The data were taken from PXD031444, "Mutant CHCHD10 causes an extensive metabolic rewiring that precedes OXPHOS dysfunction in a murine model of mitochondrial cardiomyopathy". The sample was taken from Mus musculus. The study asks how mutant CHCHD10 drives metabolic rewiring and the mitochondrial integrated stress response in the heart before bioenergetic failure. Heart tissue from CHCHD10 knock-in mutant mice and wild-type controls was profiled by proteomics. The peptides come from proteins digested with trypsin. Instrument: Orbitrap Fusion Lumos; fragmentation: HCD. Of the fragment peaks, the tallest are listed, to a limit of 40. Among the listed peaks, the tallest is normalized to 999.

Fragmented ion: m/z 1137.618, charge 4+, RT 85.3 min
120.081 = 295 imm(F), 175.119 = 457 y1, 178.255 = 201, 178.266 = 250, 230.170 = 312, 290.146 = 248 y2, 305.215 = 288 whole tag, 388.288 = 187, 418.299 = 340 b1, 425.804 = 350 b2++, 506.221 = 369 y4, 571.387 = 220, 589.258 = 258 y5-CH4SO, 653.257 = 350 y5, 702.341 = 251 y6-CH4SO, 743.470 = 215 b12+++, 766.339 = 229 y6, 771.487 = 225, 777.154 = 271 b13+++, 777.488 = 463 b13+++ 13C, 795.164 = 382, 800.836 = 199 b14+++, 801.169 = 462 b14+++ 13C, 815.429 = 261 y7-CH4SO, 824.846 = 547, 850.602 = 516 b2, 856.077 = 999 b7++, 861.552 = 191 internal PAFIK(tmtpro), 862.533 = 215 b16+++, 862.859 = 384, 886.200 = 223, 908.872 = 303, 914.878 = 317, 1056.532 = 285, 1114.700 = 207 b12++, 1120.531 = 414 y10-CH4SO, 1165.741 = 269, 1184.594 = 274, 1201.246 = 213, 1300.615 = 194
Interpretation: (tmtpro)-LK(tmtpro)PAFIK(tmtpro)PYGTVTAANSSFLTDGASAM(ox)LIM(ox)SEDR, probability 90%
Modifications: a TMTpro tag on the N-terminus, a TMTpro tag on K2, a TMTpro tag on K7, oxidation on M27 and oxidation on M30
Explained intensity: 62%
Bonds covered: 12 of 33
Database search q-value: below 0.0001
Protein's organism: Mus musculus
Measured neutral mass: 4546.443 Da